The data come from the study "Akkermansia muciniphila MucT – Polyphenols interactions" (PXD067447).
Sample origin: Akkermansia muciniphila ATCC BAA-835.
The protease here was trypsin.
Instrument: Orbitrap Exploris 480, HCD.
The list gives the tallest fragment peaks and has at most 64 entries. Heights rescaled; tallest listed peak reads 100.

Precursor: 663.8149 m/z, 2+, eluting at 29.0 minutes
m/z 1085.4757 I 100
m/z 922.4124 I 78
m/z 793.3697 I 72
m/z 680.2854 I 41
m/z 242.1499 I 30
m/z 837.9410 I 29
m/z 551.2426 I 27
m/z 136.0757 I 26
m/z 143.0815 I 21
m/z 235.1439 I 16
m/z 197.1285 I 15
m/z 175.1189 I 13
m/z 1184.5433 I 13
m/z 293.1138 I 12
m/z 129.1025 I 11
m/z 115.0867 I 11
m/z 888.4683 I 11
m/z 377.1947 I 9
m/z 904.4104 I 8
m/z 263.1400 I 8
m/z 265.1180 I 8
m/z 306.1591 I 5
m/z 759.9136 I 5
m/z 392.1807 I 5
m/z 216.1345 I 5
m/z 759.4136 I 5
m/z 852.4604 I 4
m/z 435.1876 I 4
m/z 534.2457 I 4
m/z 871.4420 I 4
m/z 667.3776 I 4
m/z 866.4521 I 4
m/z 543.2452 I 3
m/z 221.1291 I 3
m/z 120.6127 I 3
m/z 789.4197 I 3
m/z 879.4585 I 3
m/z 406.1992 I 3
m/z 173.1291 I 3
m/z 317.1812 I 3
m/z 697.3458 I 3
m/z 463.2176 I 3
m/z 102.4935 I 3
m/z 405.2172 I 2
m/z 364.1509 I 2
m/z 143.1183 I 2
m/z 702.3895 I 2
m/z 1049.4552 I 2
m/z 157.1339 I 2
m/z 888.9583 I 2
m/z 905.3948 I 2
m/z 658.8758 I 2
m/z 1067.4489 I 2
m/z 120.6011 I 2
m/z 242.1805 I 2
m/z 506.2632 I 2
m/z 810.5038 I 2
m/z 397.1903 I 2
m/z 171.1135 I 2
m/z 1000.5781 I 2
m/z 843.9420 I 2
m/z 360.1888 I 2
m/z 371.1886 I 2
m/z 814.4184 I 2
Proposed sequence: AAVYELEC[+71.0371]AMR (high)
PTMs: propionamide on C8
Formula: C56H91N15O18S2
Theoretical neutral mass: 1325.6108 Da
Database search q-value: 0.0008
Source protein: Tetratricopeptide repeat protein (Amuc_0543, B2UP11)
Taxon: Akkermansia muciniphila
Observed mass: 1325.615 Da
What each peak is:
- 175.12: y1
- 306.16: y2
- 377.19: y3
- 551.24: y4
- 680.29: y5
- 793.37: y6
- 397.19: y6^2
- 922.41: y7
- 1085.48: y8
- 543.25: y8^2
- 1184.54: y9
- 143.08: b2
- 242.15: b3
- 405.22: b4
- 115.09: a2
- 143.12: int AV-CO
- 171.11: int AV
- 235.14: int VY-CO
- 263.14: int VY
- 265.12: int YE-CO
- 293.11: int YE
- 392.18: int VYE
- 406.20: int YEL
- 463.22: int AVYE
- 136.08: imm. Y